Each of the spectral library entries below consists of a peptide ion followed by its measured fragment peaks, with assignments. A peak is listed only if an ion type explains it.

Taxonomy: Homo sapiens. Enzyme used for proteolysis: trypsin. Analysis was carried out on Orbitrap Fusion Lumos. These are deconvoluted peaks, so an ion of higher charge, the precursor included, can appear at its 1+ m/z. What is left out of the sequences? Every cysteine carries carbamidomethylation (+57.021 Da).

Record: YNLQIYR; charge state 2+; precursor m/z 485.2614
mz:136.0757 int:82 id:imm. Y,
mz:158.0922 int:9 id:y(1)-NH3,
mz:175.1189 int:24 id:y(1),
mz:261.0863 int:14 id:b(2)-NH3,
mz:278.1129 int:47 id:b(2),
mz:338.1813 int:17 id:y(2),
mz:391.1971 int:11 id:b(3),
mz:451.2655 int:45 id:y(3),
mz:579.3239 int:62 id:y(4),
mz:692.4076 int:100 id:y(5),
mz:789.4261 int:10 id:y(6)-NH3,
mz:806.4514 int:56 id:y(6)
Certainty: 0.99

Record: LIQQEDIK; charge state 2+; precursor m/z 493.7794
mz:129.1023 int:13 id:y(1)-H2O,
mz:130.0863 int:5 id:y(1)-NH3,
mz:147.1129 int:14 id:y(1),
mz:199.1803 int:77 id:a(2),
mz:227.1752 int:17 id:b(2),
mz:242.1498 int:3 id:internal-IQ,
mz:260.1965 int:21 id:y(2),
mz:355.2333 int:4 id:b(3),
mz:375.2235 int:5 id:y(3),
mz:380.6941 int:4 id:y(6)(2+),
mz:486.2535 int:4 id:y(4)-H2O,
mz:501.1930 int:7 id:internal-QQED,
mz:504.2643 int:6 id:y(4),
mz:615.2946 int:5 id:y(5)-NH3,
mz:632.3244 int:19 id:y(5),
mz:742.3720 int:29 id:y(6)-H2O,
mz:743.3572 int:54 id:y(6)-NH3,
mz:760.3828 int:100 id:y(6),
mz:873.4665 int:27 id:y(7)
Certainty: 0.99